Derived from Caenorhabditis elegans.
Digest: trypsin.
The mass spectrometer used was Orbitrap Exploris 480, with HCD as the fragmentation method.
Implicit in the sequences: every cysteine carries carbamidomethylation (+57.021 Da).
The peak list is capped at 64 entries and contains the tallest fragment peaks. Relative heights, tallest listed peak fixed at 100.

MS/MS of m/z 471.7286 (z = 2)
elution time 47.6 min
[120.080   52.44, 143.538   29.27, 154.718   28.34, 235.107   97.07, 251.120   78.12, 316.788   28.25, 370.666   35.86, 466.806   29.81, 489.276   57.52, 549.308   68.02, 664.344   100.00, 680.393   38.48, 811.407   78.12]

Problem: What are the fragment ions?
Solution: {"y4": 549.308, "y5": 664.344, "y6": 811.407, "a2": 251.120, "Imm-F": 120.080}

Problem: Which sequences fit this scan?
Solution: MFDNLFR [95%]

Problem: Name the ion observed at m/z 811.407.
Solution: The m/z 811.407 peak is y6, meaning the last 6 residues (FDNLFR), charge 1+.

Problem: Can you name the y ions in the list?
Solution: y4, y5 and y6.